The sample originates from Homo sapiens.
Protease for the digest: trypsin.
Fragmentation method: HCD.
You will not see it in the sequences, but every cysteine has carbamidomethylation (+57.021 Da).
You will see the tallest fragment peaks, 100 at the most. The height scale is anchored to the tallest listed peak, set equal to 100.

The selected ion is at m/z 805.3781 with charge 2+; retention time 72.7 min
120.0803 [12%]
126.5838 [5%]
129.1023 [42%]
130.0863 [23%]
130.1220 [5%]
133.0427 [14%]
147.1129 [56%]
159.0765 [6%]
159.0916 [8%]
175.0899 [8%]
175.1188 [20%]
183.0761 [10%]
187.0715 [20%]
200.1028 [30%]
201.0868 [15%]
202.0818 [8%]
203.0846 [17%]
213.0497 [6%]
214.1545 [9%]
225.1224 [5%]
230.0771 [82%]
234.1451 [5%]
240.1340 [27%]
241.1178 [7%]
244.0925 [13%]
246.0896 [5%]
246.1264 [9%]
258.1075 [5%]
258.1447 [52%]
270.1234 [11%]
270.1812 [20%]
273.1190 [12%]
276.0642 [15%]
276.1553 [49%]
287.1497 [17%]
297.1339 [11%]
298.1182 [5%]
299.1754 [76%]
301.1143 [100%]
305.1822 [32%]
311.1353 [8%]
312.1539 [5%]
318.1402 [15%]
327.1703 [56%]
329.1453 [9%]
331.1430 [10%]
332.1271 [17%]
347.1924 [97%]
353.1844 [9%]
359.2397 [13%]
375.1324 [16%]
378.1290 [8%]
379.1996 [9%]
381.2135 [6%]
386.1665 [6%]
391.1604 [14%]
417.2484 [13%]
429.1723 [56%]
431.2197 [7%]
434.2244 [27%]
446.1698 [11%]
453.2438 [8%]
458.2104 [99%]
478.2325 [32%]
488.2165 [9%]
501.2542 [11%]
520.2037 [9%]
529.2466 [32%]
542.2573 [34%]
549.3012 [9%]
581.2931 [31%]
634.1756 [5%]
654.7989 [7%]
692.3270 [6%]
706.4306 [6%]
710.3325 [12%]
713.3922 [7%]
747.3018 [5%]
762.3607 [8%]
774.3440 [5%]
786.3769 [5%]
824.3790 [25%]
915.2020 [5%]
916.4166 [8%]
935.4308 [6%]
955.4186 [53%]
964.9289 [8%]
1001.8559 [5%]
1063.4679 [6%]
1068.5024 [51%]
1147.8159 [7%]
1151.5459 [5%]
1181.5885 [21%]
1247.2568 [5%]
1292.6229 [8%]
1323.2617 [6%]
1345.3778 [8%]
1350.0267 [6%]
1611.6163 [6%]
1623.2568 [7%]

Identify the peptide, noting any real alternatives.
[Carbamyl]-GEAQLLMNEFESAK
Conf.: 99%
Alternatives: none in contention

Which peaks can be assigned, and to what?
y1 +K at 147.1129, y3 +SA at 305.1822, y4 +E at 434.2244, y5 +F at 581.2931, y6 +E at 710.3325, y7 +N at 824.3790, y8 +M at 955.4186, y9 +L at 1068.5024, y10 +L at 1181.5885, b2 +[Carbamyl]-GE at 230.0771, b3 +A at 301.1143, b4 +Q at 429.1723, b5 +L at 542.2573, b7 +LM at 786.3769, y1-H2O at 129.1023, y1-NH3 at 130.0863, y6-H2O at 692.3270, y11-NH3 at 1292.6229, a2 at 202.0818, a3 at 273.1190, int EAQ-H2O at 311.1353, int EAQ at 329.1453, int MNE at 375.1324, int NEF at 391.1604, int LMNE at 488.2165, int NEFE at 520.2037, imm F at 120.0803

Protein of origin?
Peptidyl-prolyl cis-trans isomerase FKBP5 (FKBP5, Q13451), residues 358 to 371.

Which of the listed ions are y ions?
y1, y3, y4, y5, y6, y7, y8, y9 and y10.

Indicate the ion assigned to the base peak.
m/z 301.1143 is identified as b3, representing the first 3 residues (GEA), charge 1+.